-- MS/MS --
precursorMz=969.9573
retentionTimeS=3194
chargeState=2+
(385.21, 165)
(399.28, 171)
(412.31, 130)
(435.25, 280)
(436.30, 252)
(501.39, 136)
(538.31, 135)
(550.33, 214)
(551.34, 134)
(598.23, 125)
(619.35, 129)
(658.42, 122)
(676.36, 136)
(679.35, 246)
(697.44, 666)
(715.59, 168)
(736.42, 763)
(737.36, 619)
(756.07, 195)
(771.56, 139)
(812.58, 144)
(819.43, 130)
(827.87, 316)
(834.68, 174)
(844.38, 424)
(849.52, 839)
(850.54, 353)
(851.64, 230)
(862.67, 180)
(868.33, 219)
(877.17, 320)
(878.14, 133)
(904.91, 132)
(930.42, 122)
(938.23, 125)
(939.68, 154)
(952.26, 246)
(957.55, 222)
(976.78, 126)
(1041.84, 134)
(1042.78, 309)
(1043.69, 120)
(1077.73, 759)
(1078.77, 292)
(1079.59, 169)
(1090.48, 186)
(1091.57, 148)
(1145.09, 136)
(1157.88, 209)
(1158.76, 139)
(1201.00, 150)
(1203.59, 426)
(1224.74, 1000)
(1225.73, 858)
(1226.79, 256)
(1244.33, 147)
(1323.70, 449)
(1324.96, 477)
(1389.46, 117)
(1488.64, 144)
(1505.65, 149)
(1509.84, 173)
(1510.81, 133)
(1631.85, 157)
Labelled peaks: 412.31 b5-H2O, 435.25 y3, 550.33 y4, 598.23 b7-H2O, 679.35 y5, 697.44 b8-H2O, 736.42 y6, 827.87 y15++, 844.38 b9-H2O, 849.52 y7, 850.54 y7 isotope, 877.17 y16++, 957.55 b10-H2O, 1077.73 y9, 1078.77 y9 isotope, 1090.48 b11, 1091.57 b11 isotope, 1203.59 b12, 1224.74 y10, 1225.73 y10 isotope, 1323.70 y11, 1509.84 y13, 1510.81 y13 isotope
ID: GEVGSGEVFLDLGEDYPR, very high
Molecular formula: C85H127N21O31
Monoisotopic mass: 1937.9007 Da
Mass error: -0.3 ppm
Explained intensity: 56%
Cleavages seen: 11 of 17
Organism: Acanthamoeba castellanii
Peptide ends: one end was not made by the enzyme

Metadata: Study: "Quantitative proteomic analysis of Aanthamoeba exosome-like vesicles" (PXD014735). The sample under study is from Acanthamoeba castellanii. The study characterises extracellular vesicles released by the free-living amoeba Acanthamoeba castellanii and tests their effects on host cells. Vesicles purified from culture supernatant were profiled by label-free LC-MS/MS proteomics in a single run. The sample: strain: ATCC 30010; material: extracellular vesicles from culture supernatant; medium: PYG medium (proteose peptone yeast extract glucose); extract: exosome-like vesicle protein, trypsin digest, desalted. Enzymatic digestion was performed using trypsin. Fragment spectra were generated by CID and measured on LTQ Orbitrap. Expect fragment mass errors of up to 0.5 m/z.